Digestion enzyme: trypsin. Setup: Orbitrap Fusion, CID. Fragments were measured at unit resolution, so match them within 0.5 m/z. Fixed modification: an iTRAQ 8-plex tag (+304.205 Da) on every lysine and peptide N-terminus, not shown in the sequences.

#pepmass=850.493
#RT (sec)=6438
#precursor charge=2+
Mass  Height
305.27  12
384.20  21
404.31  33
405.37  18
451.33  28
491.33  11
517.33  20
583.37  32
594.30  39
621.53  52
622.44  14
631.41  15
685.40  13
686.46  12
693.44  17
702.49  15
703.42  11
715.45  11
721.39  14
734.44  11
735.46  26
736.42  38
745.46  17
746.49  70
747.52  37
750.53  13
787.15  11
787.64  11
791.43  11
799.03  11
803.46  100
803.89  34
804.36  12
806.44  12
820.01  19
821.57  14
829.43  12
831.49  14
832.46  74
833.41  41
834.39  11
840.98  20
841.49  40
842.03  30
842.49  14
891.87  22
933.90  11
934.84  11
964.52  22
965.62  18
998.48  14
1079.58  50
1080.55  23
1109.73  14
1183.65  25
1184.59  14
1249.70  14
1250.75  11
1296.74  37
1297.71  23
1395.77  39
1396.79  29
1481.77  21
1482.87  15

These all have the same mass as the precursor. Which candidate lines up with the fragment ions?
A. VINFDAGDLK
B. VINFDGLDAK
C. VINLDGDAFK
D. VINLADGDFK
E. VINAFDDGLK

Select E (VINAFDDGLK). The b and y ion matches total 9 for A, 8 for B, 8 for C, 7 for D and 13 for E.

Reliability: very high
Assigned peaks:
- 404.31: b1
- 451.33: y1
- 517.33: b2
- 621.53: y3
- 622.44: y3+i
- 631.41: b3
- 685.40: b4-NH3
- 702.49: b4
- 736.42: y4
- 821.57: a5
- 831.49: b5-H2O
- 832.46: b5-NH3
- 833.41: b5-NH3+i
- 841.49: precursor-H2O^2
- 964.52: b6
- 998.48: y6
- 1079.58: b7
- 1080.55: b7+i
- 1183.65: y8
- 1184.59: y8+i
- 1249.70: b9
- 1250.75: b9+i
- 1296.74: y9
- 1297.71: y9+i